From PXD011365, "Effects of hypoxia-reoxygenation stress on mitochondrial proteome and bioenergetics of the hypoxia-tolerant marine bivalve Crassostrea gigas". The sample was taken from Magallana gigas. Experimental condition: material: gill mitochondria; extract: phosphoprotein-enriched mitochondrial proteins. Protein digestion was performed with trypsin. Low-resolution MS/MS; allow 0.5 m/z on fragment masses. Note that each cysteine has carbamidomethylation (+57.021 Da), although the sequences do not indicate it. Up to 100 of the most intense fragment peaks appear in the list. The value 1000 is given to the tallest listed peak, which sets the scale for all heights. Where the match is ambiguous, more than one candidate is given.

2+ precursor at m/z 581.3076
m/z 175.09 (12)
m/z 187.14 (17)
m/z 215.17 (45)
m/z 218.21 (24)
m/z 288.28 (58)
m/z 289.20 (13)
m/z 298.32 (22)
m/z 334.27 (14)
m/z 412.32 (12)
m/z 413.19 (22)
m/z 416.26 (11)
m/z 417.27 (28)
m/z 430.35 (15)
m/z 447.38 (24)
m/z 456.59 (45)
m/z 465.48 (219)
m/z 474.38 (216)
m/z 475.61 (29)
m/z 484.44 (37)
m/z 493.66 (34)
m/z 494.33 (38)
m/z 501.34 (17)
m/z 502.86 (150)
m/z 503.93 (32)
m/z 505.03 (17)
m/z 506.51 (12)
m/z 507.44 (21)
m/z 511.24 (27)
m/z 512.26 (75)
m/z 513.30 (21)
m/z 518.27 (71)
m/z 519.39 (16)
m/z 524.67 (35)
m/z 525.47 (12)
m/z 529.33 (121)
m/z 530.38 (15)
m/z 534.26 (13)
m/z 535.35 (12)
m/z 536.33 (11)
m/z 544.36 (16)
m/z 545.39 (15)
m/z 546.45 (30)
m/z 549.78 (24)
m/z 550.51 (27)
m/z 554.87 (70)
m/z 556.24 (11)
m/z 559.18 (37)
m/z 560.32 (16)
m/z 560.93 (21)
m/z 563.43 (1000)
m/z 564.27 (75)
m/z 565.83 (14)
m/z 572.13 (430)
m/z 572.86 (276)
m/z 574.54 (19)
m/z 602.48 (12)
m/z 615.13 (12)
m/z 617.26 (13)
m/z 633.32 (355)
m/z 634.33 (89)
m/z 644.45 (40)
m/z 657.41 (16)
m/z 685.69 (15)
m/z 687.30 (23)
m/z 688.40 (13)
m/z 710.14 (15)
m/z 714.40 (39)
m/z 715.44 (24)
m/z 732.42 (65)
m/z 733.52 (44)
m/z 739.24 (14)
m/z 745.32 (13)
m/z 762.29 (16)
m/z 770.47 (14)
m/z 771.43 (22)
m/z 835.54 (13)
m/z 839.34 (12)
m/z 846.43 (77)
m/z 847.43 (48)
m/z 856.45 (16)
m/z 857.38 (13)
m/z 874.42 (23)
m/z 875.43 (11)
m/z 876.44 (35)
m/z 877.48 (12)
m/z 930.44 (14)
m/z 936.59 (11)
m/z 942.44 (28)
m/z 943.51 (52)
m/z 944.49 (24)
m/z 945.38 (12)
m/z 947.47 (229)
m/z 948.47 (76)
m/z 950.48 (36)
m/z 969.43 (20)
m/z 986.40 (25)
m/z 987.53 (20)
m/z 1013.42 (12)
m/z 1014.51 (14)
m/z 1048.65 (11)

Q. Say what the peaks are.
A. 417.27 y(3) | 518.27 y(4) | 633.32 y(5) | 732.42 y(6) | 947.47 y(8) | 474.38 y(8)++ | 215.17 b(2) | 529.33 b(5) | 644.45 b(6) | 874.42 b(8) | 714.40 y(6)-H2O | 465.48 y(8)-H2O++ | 298.32 b(3)-H2O | 413.19 b(4)-NH3 | 511.24 b(5)-H2O | 512.26 b(5)-NH3 | 572.13 precursor-H2O++ | 513.30 b(5)-NH3 iso1 | 519.39 y(4) iso1 | 530.38 b(5) iso1 | 634.33 y(5) iso1 | 875.43 b(8) iso1 | 948.47 y(8) iso1

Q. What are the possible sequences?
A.
1. LTTNVDTELR (99%)

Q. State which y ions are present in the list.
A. y3, y4, y5, y6 and y8.

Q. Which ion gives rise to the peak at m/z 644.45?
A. The annotation at m/z 644.45 is b(6), which stands for the first 6 residues (LTTNVD), charge 1+.